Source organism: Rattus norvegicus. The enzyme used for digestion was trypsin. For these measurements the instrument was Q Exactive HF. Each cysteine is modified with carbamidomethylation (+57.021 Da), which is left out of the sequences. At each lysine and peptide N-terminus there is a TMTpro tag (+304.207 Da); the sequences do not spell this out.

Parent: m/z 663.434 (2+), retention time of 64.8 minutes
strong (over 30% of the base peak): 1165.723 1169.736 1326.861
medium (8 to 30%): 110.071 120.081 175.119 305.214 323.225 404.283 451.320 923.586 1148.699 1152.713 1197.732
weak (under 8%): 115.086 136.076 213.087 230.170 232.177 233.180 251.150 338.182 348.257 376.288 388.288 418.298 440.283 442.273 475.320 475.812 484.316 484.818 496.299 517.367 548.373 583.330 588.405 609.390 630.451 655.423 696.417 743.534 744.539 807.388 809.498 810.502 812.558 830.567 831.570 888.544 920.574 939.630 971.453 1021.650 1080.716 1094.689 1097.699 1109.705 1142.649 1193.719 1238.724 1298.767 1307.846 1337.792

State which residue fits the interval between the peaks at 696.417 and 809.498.
Spacing 113.081 -> leucine or isoleucine (L/I), residue mass 113.084.

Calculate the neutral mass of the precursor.
With 1.00728 as the proton mass, (m/z − 1.00728) × 2 = 1324.853 Da.

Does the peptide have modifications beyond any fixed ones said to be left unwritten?
Modifications to report: none.

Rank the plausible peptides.
VLLLSHLAR, confident, 99%

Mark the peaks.
* 175.12 = y(1)
* 496.30 = y(4)
* 583.33 = y(5)
* 696.42 = y(6)
* 809.50 = y(7)
* 404.28 = b(1)
* 517.37 = b(2)
* 630.45 = b(3)
* 743.53 = b(4)
* 830.57 = b(5)
* 484.32 = b(6)²⁺
* 1080.72 = b(7)
* 812.56 = b(5)-H2O
* 376.29 = a(1)
* 110.07 = immonium H
* 305.21 = cleaved tag